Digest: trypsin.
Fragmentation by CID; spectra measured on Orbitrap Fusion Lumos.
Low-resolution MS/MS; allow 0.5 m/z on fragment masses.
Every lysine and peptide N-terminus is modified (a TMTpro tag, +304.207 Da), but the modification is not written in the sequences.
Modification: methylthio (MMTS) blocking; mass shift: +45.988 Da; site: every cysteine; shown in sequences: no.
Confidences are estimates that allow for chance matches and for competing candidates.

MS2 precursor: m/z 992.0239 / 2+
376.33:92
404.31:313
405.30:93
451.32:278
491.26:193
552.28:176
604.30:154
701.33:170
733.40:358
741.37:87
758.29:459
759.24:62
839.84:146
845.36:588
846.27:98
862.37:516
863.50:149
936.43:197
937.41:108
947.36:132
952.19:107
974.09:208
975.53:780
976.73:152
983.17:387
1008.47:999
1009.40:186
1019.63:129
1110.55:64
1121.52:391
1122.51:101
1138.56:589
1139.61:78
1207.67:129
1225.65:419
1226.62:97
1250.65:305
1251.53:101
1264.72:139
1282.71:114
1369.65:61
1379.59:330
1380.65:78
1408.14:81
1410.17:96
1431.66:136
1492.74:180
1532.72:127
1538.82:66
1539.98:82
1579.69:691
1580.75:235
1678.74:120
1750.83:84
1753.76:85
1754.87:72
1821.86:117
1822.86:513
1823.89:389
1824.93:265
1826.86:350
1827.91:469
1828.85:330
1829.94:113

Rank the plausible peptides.
VSLEEIYSGCTK
Match probability: 0.99

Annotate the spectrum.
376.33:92 [a1+]
404.31:313 [b1+]
405.30:93 [b1+ isotope]
451.32:278 [y1+]
491.26:193 [b2+]
552.28:176 [y2+]
604.30:154 [b3+]
701.33:170 [y3+]
733.40:358 [b4+]
741.37:87 [y4-NH3+]
758.29:459 [y4+]
759.24:62 [y4+ isotope]
839.84:146 [unknown]
845.36:588 [y5+]
846.27:98 [y5+ isotope]
862.37:516 [b5+]
863.50:149 [b5+ isotope]
936.43:197 [unknown]
937.41:108 [unknown]
947.36:132 [unknown]
952.19:107 [unknown]
974.09:208 [unknown]
975.53:780 [b6+]
976.73:152 [b6+ isotope]
983.17:387 [parent-H2O++]
1008.47:999 [y6+]
1009.40:186 [y6+ isotope]
1019.63:129 [unknown]
1110.55:64 [a7+]
1121.52:391 [y7+]
1122.51:101 [y7+ isotope]
1138.56:589 [b7+]
1139.61:78 [b7+ isotope]
1207.67:129 [b8-H2O+]
1225.65:419 [b8+]
1226.62:97 [b8+ isotope]
1250.65:305 [y8+]
1251.53:101 [y8+ isotope]
1264.72:139 [b9-H2O+]
1282.71:114 [b9+]
1369.65:61 [unknown]
1379.59:330 [y9+]
1380.65:78 [y9+ isotope]
1408.14:81 [unknown]
1410.17:96 [unknown]
1431.66:136 [b10+]
1492.74:180 [y10+]
1532.72:127 [b11+]
1538.82:66 [unknown]
1539.98:82 [unknown]
1579.69:691 [y11+]
1580.75:235 [y11+ isotope]
1678.74:120 [unknown]
1750.83:84 [unknown]
1753.76:85 [unknown]
1754.87:72 [unknown]
1821.86:117 [unknown]
1822.86:513 [unknown]
1823.89:389 [unknown]
1824.93:265 [unknown]
1826.86:350 [unknown]
1827.91:469 [unknown]
1828.85:330 [unknown]
1829.94:113 [unknown]

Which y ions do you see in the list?
y1, y2, y3, y4, y5, y6, y7, y8, y9, y10 and y11.